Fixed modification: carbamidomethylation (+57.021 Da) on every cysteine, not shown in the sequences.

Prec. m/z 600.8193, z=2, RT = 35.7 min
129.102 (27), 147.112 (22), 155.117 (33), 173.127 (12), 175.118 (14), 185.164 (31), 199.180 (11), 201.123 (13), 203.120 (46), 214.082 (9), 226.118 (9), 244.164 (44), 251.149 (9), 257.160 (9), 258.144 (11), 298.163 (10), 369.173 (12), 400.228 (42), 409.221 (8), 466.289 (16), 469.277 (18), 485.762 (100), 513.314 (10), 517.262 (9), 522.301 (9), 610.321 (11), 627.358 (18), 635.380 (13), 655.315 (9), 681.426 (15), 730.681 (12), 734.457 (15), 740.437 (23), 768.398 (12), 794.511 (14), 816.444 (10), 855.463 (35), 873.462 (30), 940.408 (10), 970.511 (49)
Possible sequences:
1) VMPGDVIQVDK	0.90
Modified residues: none; Monoisotopic mass: 1199.6220 Da; Explained intensity: 38%; Cleavages seen: 4 of 10; Residues whose order the peaks leave open: V1-M2, D5-D10
Peak labels:
129.102  y_1-H2O
147.112  y_1
203.120  a_2
369.173  int(PGDV)
485.762  y_9(2+)
610.321  int(PGDVIQ)
816.444  y_7
873.462  y_8
970.511  y_9

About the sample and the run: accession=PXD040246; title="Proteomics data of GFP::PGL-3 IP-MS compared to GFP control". In terms of species, the sample is from Caenorhabditis elegans. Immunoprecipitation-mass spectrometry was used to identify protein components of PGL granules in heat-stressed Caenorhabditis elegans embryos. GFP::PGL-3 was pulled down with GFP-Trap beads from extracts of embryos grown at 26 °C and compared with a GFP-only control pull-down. Conditions of this sample: material: embryos; treatment: heat stress (26 °C); extract: GFP-Trap immunoprecipitation. The digest was prepared with trypsin. These are HCD spectra acquired on Orbitrap Exploris 480.